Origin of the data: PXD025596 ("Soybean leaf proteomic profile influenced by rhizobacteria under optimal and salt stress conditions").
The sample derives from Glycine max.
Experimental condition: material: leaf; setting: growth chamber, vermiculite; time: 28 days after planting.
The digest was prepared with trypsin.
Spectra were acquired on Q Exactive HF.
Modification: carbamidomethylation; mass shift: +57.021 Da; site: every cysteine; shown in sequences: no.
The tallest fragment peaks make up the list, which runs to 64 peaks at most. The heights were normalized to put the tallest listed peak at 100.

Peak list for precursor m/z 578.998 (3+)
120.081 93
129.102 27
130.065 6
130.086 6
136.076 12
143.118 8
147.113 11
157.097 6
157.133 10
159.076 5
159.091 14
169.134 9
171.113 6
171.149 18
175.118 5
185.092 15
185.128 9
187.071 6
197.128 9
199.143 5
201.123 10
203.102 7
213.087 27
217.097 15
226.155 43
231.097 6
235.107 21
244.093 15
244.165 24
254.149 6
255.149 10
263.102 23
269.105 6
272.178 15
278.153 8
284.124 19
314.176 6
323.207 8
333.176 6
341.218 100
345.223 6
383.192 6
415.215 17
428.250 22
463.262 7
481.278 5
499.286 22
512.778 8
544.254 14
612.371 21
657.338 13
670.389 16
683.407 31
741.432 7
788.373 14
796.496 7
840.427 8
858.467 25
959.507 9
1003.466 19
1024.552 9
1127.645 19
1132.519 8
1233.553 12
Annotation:
147.113 y1 +K
244.165 y2 +P
341.218 y3 +P
171.113 y3^2
428.250 y4 +S
499.286 y5 +A
612.371 y6 +I
683.407 y7 +A
796.496 y8 +L
1127.645 y11 +PSF
197.128 b2 +VP
383.192 b4 +DA
129.102 y1-H2O
130.086 y1-NH3
226.155 y2-H2O
323.207 y3-H2O
481.278 y5-H2O
169.134 a2
284.124 internal PDA
670.389 internal PKPSFL
120.081 imm F
Leading candidate: VPDAPKPSFLAIASPPK
Posterior probability: 0.99
Modifications: none
Chemical formula: C82H131N19O22
Theoretical neutral mass: 1733.9716 Da
Share of listed intensity explained: 51%
Bond coverage: 11 of 16
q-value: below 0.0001
Measured neutral mass: 1733.972 Da
Likely also present: FDAGLTESQMIEHMK, 3+, precursor 579.60. Ions: b2 263.102, y2 278.153, y4 544.254, y5 657.338, y6 788.373, y8 1003.466, y10 1233.553